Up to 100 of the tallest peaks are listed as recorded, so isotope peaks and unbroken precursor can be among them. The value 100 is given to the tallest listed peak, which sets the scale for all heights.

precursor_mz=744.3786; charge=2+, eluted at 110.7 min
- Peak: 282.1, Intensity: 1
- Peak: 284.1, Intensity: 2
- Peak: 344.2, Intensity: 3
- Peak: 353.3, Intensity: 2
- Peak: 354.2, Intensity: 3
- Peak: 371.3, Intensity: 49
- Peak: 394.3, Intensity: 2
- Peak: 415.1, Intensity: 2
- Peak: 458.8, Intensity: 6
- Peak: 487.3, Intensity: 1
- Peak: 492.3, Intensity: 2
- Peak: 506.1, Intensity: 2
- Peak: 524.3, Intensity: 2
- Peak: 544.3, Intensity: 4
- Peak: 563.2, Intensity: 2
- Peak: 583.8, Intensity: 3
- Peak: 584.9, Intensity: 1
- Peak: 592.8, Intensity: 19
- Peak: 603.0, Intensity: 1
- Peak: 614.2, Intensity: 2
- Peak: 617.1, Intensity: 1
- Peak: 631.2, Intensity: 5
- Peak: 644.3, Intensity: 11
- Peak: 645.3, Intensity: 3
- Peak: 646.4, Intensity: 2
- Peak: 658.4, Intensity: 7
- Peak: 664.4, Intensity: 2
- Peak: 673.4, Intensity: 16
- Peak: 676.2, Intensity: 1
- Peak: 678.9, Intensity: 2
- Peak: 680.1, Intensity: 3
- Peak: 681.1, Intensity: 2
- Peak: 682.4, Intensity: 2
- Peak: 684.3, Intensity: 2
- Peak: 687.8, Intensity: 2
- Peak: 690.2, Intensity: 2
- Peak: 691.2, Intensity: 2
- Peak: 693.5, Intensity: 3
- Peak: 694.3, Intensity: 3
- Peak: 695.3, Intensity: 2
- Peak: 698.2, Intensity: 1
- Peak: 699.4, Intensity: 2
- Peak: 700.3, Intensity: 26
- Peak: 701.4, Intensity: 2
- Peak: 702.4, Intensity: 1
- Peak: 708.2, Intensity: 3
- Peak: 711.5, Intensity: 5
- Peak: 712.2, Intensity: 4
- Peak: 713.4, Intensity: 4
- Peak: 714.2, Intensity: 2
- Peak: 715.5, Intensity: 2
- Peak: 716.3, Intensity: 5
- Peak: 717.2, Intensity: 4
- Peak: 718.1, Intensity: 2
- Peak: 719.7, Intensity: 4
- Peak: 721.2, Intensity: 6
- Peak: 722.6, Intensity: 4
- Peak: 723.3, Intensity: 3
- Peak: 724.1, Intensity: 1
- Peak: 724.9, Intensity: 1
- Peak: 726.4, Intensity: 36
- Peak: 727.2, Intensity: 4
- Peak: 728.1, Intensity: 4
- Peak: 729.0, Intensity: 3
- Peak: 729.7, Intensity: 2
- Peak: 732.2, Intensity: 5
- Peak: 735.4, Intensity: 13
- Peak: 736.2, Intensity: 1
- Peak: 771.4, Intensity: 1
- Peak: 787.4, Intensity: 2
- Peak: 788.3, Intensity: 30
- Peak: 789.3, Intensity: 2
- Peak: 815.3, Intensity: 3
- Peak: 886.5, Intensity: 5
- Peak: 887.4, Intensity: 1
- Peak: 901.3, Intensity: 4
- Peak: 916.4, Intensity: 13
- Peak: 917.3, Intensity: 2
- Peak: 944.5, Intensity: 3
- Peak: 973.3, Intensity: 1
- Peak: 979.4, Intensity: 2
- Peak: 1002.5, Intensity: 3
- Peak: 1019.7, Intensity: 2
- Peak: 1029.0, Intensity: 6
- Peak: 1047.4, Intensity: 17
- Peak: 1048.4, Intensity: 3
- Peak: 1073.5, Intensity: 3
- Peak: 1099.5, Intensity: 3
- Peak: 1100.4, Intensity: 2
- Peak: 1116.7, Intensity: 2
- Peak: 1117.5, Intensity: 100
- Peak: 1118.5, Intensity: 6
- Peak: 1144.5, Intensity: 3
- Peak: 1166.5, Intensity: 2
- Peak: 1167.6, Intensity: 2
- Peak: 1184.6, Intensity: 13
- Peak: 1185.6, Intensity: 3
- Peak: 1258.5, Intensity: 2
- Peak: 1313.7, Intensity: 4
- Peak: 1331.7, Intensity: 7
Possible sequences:
1. [TMT6plex]-NAEEDLTDPVR | 99%
Elemental formula: C59[13C]4H103N16[15N]O24 | Calculated mass: 1486.7466 Da | Precursor error: -2.7 ppm | Share of listed intensity explained: 48% | Backbone bonds with an ion: 9 of 10 | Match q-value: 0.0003
Interpreted peaks: b8+ 1117.5, y3+ 371.3, b5+ 788.3, y6+ 700.3, b4+ 673.4, parent-H2O++ 735.4, b8+ iso1 1118.5, b6+ 901.3, b3+ 544.3, b10+ 1313.7, y10+ 1144.5, b1+ 344.2, y8+ 944.5, b8-H2O+ 1099.5, y3-NH3+ 354.2, y9+ 1073.5, y7+ 815.3, b7+ 1002.5, y3-H2O+ 353.3, y6-H2O+ 682.4, b5+ iso1 789.3, y6+ iso1 701.4

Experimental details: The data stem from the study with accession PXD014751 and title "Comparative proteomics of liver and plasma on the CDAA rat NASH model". Organism of origin: Rattus norvegicus. The digest was prepared with trypsin. For these measurements the instrument was Orbitrap Fusion Lumos and fragmentation was done by CID. Fragment tolerance: 0.5 m/z.